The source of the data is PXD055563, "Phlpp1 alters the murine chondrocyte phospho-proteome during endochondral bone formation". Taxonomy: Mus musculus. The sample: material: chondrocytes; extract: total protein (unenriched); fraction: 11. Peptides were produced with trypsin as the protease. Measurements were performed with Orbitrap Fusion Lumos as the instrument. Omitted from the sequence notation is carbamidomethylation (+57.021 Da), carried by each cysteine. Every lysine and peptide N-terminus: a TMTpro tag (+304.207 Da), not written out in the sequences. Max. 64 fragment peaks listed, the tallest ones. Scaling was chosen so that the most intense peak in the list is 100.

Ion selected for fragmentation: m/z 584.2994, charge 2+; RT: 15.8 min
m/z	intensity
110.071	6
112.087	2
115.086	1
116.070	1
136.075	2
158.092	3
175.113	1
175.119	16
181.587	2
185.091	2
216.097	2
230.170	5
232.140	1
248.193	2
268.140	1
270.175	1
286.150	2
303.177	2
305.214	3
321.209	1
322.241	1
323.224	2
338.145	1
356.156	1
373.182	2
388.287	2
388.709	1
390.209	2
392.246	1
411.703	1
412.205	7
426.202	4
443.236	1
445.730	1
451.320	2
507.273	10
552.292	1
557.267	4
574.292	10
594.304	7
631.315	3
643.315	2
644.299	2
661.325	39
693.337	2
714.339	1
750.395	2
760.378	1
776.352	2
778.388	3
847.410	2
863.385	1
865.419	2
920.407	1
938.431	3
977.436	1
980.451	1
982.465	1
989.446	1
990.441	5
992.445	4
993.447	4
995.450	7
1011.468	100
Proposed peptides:
* SDSPSSQR (0.99)
Mods: only the fixed ones
Theoretical neutral mass: 1166.5852 Da
Mass error: -0.8 ppm
Intensity explained: 39%
Bond coverage: 6 of 7
Residues the ladder does not order: P4-S5
Peak identities: imm. R-17 (112.09), y1-17 (158.09), y1 (175.12), y2-17 (286.15), y2 (303.18), whole tag (305.21), y3-17 (373.18), y3 (390.21), b1 (392.25), b2 (507.27), y5-17 (557.27), y5 (574.29), b3 (594.30), y6-18 (643.32), y6-17 (644.30), y6 (661.33), a5 (750.40), b5-18 (760.38), y7 (776.35), b5 (778.39), b6-18 (847.41), b6 (865.42)